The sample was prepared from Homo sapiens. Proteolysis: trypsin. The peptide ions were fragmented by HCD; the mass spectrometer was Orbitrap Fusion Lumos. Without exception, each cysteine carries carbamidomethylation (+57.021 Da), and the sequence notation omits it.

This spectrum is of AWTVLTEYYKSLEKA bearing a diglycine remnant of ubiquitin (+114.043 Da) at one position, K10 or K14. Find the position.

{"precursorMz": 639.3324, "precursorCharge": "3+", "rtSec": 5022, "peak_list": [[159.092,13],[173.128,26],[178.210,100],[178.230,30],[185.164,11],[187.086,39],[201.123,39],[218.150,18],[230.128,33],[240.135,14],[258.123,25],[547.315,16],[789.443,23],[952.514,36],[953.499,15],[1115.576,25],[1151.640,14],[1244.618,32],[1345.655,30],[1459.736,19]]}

It sits on K10: AWTVLTEYYK(gg)SLEKA. There is a fit between y2 at 218.150 and y5 at 547.315 and K10, and none between y2 at 218.150 and y5 at 547.315 and K14.

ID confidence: confident
Ion assignments: 159.092 imm W, 201.123 y2-NH3, 218.150 y2, 230.128 a2, 258.123 b2, 547.315 y5, 789.443 y6, 952.514 y7, 1115.576 y8, 1244.618 y9, 1345.655 y10